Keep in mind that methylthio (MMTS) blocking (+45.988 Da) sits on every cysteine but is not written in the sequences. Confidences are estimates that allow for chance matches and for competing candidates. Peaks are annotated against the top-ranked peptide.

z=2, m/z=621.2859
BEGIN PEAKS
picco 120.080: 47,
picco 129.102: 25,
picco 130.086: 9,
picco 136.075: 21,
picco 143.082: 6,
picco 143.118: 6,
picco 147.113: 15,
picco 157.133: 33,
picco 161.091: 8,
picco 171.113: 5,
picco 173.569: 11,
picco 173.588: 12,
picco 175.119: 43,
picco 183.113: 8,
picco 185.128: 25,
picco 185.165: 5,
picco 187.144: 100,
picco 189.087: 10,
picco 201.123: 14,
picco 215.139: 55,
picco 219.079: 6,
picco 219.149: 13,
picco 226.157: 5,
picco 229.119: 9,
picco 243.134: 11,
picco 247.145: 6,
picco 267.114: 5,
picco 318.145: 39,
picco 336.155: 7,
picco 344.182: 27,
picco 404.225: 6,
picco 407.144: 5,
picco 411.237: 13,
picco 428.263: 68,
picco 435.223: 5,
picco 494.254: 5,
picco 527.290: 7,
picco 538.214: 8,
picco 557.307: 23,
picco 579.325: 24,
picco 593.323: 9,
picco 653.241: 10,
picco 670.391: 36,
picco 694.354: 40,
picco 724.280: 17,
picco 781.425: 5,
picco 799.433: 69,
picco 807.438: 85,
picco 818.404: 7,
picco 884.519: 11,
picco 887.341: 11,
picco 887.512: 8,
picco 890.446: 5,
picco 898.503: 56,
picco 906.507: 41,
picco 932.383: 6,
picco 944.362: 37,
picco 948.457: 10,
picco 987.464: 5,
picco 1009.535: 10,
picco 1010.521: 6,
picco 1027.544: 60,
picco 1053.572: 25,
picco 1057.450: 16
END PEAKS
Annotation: y1+ at 147.113, y4+ at 538.214, y5+ at 653.241, y6+ at 724.280, y7+ at 887.341, y8+ at 944.362, y9+ at 1057.450, b2+ at 185.128, b8+ at 818.404, y1-H2O+ at 129.102, y1-NH3+ at 130.086, y3-NH3+ at 407.144, a2+ at 157.133, Imm-Y at 136.075
Possible peptides:
1. ALLGYADNQCK [0.99]
Mods: only the fixed ones | Chemical formula: C52H84N14O17S2 | Backbone bonds with an ion: 8 of 10 | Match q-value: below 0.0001 | Protein: Glyoxalase domain-containing protein 4 (Glod4, Q9CPV4) | Residues whose order the peaks leave open: A1-L2, Q9-C10
Probably mixed in: STFVLDEFKR/2 at m/z 621.33, with y1+ at 175.119, b2+ at 189.087, b3+ at 336.155, b4+ at 435.223, y4+ at 579.325, y5+ at 694.354, y6+ at 807.438, y7+ at 906.507, y8+ at 1053.572

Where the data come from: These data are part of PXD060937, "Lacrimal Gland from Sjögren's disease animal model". Sample origin: Mus musculus. The proteins underwent trypsin digestion. MS/MS on Orbitrap Fusion ETD, fragmentation by HCD.